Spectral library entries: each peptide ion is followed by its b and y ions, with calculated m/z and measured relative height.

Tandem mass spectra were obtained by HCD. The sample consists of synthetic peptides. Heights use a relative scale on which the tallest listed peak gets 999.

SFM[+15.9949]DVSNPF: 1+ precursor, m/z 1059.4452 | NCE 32
[235.1077, 150] [b2]; [263.1390, 709] [y2]; [377.1819, 80] [y3]; [382.1431, 220] [b3]
[497.1701, 999] [b4]; [596.2385, 190] [b5]; [683.2705, 90] [b6]

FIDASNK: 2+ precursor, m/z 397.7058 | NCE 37
[147.1128, 609] [y1]; [261.1557, 999] [y2]; [348.1878, 749] [y3]; [376.1867, 30] [b3]
[419.2249, 639] [y4]; [534.2518, 979] [y5]; [647.3359, 200] [y6]

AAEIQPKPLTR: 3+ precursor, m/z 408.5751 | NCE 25
[143.0815, 310] [b2]; [175.1190, 30] [y1]; [243.6554, 20] [y4^2]; [272.1241, 40] [b3]
[307.7029, 10] [y5^2]; [356.2292, 130] [y6^2]; [420.2585, 70] [y7^2]; [476.8005, 280] [y8^2]
[486.3035, 210] [y4]; [541.3218, 999] [y9^2]; [576.8404, 829] [y10^2]; [614.3984, 20] [y5]
[711.4512, 639] [y6]; [839.5098, 60] [y7]

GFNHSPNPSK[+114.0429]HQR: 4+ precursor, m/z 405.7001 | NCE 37
[175.1190, 390] [y1]; [205.0972, 80] [b2]; [220.6219, 150] [y3^2]; [289.4912, 20] [y6^3]
[303.1775, 569] [y2]; [320.6455, 30] [b6^2]; [341.6908, 90] [y4^2]; [385.2068, 180] [y5^2]
[433.7332, 879] [y6^2]; [440.2365, 999] [y3]; [456.1990, 70] [b4]; [490.7547, 40] [y7^2]
[539.2811, 30] [y8^2]; [543.2310, 290] [b5]; [582.7971, 30] [y9^2]; [682.3743, 390] [y4]
[769.4064, 739] [y5]; [866.4591, 450] [y6]; [980.5021, 60] [y7]; [1077.5548, 30] [y8]

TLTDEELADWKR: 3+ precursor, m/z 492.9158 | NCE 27
[175.1190, 40] [y1]; [215.1390, 160] [b2]; [245.1503, 40] [y3^2]; [303.2139, 30] [y2]
[338.1823, 10] [y5^2]; [394.7243, 30] [y6^2]; [459.2456, 30] [y7^2]; [489.2932, 70] [y3]
[523.7669, 120] [y8^2]; [581.2804, 140] [y9^2]; [604.3202, 100] [y4]; [631.8042, 999] [y10^2]
[675.3573, 200] [y5]; [688.3463, 70] [y11^2]; [788.4413, 120] [y6]; [917.4839, 60] [y7]
[1046.5265, 50] [y8]; [1161.5535, 10] [y9]

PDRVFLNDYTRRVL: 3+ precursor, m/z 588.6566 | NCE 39
[132.1019, 120] [y1]; [213.0870, 80] [b2]; [231.1703, 20] [y2]; [234.6319, 20] [b4^2]
[272.1899, 40] [y4^2]; [308.1661, 110] [b5^2]; [322.7137, 20] [y5^2]; [364.7081, 60] [b6^2]
[369.1881, 210] [b3]; [387.2714, 80] [y3]; [404.2454, 999] [y6^2]; [421.7296, 50] [b7^2]
[461.7589, 30] [y7^2]; [468.2565, 120] [b4]; [479.2431, 90] [b8^2]; [518.7803, 60] [y8^2]
[543.3726, 10] [y4]; [575.3224, 80] [y9^2]; [615.3250, 350] [b5]; [648.8566, 170] [y10^2]
[689.3491, 40] [b11^2]; [698.3908, 210] [y11^2]; [728.4090, 150] [b6]; [767.3997, 10] [b12^2]
[807.4835, 20] [y6]; [816.9339, 50] [b13^2]; [842.4519, 80] [b7]; [957.4789, 400] [b8]

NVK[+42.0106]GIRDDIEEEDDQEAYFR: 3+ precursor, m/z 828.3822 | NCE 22
[175.1190, 120] [y1]; [214.1186, 220] [b2]; [322.1874, 310] [y2]; [384.2242, 280] [b3]
[407.1981, 20] [y6^2]; [441.2456, 20] [b4]; [470.7460, 160] [b8^2]; [485.2507, 380] [y3]
[522.2251, 20] [y8^2]; [527.2880, 140] [b9^2]; [554.3297, 30] [b5]; [556.2878, 390] [y4]
[586.7463, 30] [y9^2]; [591.8093, 380] [b10^2]; [651.2676, 100] [y10^2]; [656.3306, 350] [b11^2]
[685.3304, 380] [y5]; [710.4308, 20] [b6]; [715.7889, 60] [y11^2]; [720.8519, 360] [b12^2]
[778.3654, 250] [b13^2]; [813.3890, 210] [y6]; [835.8788, 190] [b14^2]; [899.9081, 170] [b15^2]
[928.4159, 350] [y7]; [940.4847, 150] [b8]; [964.4294, 240] [b16^2]; [965.4085, 150] [y15^2]
[999.9480, 240] [b17^2]; [1043.4429, 559] [y8]; [1050.4613, 649] [y17^2]; [1053.5687, 300] [b9]
[1081.4796, 140] [b18^2]; [1135.5140, 999] [y18^2]; [1155.0138, 20] [b19^2]; [1172.4855, 340] [y9]
[1182.6113, 250] [b10]; [1301.5281, 240] [y10]; [1311.6539, 140] [b11]; [1430.5707, 80] [y11]
[1440.6965, 20] [b12]